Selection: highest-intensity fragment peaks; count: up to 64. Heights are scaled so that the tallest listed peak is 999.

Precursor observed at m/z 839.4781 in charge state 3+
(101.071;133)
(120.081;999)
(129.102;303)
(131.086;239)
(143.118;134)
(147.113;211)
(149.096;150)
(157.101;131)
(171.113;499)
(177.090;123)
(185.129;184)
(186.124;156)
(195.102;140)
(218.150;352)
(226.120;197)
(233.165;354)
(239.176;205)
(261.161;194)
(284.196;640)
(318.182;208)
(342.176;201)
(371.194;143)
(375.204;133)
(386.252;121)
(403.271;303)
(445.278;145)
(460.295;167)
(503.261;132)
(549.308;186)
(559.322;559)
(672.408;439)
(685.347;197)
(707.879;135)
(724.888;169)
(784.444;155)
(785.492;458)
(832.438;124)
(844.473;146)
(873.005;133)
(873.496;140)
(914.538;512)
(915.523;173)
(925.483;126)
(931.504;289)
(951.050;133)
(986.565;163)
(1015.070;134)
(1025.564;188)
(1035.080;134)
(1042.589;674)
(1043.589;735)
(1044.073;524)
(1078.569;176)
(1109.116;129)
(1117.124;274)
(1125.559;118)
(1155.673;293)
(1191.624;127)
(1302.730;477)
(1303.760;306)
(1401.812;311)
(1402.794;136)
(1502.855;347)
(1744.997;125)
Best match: IGLFGGAGVGK[Carbamidomethyl]TVFIQELINNIAK
Confidence in the match: moderate, 75%
Runners-up: something unlisted - very low, 25%
Precursor neutral mass: 2515.412 Da
Labelled peaks:
imm. Q: 101.071
imm. F: 120.081
y1-H2O: 129.102
a2: 143.118
y1: 147.113
b2: 171.113
internal IA: 185.129
y2: 218.150
internal LF-CO: 233.165
internal LF: 261.161
b3: 284.196
internal GLF: 318.182
internal INN: 342.176
internal IQE: 371.194
internal GLFG: 375.204
y4: 445.278
b12-H2O 2+: 549.308
y5: 559.322
y6: 672.408
y7: 785.492
y15 2+: 873.005
y8: 914.538
y17 2+: 951.050
y18 2+: 986.565
y19 2+: 1015.070
y9-NH3: 1025.564
y20-NH3 2+: 1035.080
y9: 1042.589
y20 2+: 1043.589
y21 2+: 1117.124
y10: 1155.673
y11: 1302.730
y12: 1401.812
y13: 1502.855
y15: 1744.997

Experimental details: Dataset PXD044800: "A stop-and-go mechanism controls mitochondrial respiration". Origin (species): Saccharomyces cerevisiae. Recorded for this sample: material: mitochondria. Digestion of the proteins employed trypsin. MS/MS acquired on Orbitrap Exploris 480.